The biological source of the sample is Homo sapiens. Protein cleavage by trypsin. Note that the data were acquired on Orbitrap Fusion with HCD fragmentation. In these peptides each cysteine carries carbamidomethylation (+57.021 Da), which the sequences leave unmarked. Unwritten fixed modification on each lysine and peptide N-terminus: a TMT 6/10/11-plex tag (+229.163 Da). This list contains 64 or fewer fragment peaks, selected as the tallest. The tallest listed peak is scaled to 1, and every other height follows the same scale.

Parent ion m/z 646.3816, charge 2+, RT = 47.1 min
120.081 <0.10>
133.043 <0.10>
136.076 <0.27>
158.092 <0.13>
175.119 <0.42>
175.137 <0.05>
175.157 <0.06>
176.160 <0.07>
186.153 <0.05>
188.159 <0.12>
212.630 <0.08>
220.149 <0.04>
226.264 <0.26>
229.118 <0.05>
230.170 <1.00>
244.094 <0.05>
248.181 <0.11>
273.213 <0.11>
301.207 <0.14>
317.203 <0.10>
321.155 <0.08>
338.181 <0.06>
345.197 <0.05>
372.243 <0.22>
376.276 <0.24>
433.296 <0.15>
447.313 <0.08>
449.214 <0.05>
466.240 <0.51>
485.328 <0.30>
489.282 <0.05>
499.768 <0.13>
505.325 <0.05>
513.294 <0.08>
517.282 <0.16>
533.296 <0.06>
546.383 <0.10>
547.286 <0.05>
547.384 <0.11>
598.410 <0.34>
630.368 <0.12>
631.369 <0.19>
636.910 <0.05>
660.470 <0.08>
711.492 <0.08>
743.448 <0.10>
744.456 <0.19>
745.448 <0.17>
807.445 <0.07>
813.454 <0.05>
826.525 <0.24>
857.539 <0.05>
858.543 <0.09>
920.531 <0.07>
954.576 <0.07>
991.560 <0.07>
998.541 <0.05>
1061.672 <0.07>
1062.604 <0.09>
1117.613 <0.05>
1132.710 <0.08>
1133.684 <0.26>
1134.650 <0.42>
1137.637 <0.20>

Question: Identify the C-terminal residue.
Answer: Arginine [R].

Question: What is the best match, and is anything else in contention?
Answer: AALLLDQYR - 99%

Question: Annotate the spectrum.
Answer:
- y1, 175.119
- y2, 338.181
- y3, 466.240
- y6, 807.445
- y7, 920.531
- y8, 991.560
- b1, 301.207
- b2, 372.243
- b3, 485.328
- b4, 598.410
- b5, 711.492
- b6, 826.525
- b7, 954.576
- y1-NH3, 158.092
- y2-NH3, 321.155
- y3-NH3, 449.214
- a1, 273.213
- Y immonium, 136.076
- intact tag, 230.170

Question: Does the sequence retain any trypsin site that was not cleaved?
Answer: No.

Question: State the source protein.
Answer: Alpha-mannosidase 2x (MAN2A2, P49641), residues 400 to 408.

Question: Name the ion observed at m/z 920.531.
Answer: It is y7 at m/z 920.531: the last 7 residues (LLLDQYR), charge 1+.